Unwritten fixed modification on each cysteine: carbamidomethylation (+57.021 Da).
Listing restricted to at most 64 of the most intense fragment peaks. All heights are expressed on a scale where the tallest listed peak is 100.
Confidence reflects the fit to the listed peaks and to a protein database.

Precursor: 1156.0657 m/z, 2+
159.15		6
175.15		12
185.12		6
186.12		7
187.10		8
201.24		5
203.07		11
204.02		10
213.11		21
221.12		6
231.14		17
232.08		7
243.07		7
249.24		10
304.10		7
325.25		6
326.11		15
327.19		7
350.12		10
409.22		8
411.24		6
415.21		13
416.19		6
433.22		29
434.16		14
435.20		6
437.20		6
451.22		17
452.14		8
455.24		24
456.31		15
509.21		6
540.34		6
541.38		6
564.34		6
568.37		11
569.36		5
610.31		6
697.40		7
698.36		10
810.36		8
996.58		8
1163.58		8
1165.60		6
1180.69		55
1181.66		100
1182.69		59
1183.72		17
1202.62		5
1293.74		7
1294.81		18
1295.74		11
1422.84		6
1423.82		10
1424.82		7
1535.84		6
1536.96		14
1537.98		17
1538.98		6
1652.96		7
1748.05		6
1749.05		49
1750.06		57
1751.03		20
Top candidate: SDFTLPDLELPSWLSTGNYR (firm, 99%)
Molecular formula: C105H155N25O34 | Calculated monoisotopic mass: 2310.1168 Da | Precursor mass error: +0.0 ppm | Share of listed intensity explained: 24% | Observed mass: 2310.117 Da | Order not shown by the fragments: S1-D2, P6-D7, P11-S12, G17-Y19
Ion assignments: 159.15: immonium W, 175.15: y1, 185.12: b2-H2O, 186.12: b2-NH3, 203.07: b2, 350.12: b3, 433.22: b4-H2O, 451.22: b4, 509.21: y4, 564.34: b5, 610.31: y5, 697.40: y6, 810.36: y7, 996.58: y8, 1163.58: y10-NH3, 1180.69: y10, 1293.74: y11, 1422.84: y12, 1535.84: y13

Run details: Digested with trypsin. These are HCD spectra. Fragments were measured at unit resolution, so match them within 0.5 m/z.